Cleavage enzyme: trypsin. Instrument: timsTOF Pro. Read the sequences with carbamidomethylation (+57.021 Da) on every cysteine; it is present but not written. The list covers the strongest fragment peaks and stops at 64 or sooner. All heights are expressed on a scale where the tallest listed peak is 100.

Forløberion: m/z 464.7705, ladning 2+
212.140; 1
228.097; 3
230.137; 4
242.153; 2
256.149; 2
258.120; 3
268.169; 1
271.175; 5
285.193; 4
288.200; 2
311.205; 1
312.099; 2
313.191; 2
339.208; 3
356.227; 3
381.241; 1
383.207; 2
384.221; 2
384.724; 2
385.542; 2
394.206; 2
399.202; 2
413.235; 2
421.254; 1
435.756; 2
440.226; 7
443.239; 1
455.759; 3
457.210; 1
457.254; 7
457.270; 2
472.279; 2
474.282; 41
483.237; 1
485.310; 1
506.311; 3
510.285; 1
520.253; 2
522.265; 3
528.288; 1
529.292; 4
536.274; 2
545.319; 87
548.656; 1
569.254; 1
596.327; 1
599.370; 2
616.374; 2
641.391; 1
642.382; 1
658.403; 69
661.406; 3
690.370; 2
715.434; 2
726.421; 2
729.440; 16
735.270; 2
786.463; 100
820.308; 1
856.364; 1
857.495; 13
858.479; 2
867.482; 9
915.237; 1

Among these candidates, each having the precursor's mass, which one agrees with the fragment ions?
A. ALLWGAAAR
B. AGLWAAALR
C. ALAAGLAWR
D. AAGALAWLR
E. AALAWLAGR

D (AAGALAWLR). In terms of matched b and y ions, the counts are 1 for A, 3 for B, 3 for C, 8 for D and 2 for E.

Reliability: very high, 99%
Peaks accounted for:
y2: 288.200
y3: 474.282
y4: 545.319
y5: 658.403
y6: 729.440
y7: 786.463
y8: 857.495
b5: 384.221
y2-NH3: 271.175
y3-NH3: 457.254
y4-NH3: 528.288
a5: 356.227